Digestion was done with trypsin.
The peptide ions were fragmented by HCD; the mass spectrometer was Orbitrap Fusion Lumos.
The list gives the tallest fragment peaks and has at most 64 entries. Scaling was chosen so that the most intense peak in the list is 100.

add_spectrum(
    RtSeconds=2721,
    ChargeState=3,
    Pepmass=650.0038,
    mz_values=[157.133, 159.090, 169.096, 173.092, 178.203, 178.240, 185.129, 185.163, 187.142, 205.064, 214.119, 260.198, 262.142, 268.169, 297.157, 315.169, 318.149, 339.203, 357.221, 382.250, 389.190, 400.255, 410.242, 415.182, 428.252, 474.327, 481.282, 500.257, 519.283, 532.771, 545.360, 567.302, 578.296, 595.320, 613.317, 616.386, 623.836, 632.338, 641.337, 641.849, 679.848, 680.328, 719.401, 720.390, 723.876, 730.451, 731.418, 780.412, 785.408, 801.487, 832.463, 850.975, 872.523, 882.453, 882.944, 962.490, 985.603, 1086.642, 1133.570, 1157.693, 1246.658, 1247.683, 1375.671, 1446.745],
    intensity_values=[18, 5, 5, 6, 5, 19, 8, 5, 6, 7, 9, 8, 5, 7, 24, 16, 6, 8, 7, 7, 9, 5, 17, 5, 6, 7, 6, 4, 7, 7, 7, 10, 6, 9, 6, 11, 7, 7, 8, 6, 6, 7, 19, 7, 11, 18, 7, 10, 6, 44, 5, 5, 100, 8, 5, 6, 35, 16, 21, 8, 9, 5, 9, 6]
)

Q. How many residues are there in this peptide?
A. Number of residues: 18.

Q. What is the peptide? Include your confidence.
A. ALGM(ox)LAELGDEISIKEDK (0.99)

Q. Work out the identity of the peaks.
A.
mz,ion
1133.570,y10
719.401,y6
157.133,a2
723.876,y13++
567.302,y10++
780.412,y14++
1246.658,y11
389.190,b4
882.453,y16++
185.129,b2
519.283,y4
623.836,y11++
318.149,int LGM(ox)
679.848,y12-NH3++
1446.745,y13
262.142,y2

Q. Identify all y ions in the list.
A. y2, y4, y6, y10, y11, y13, y14 and y16.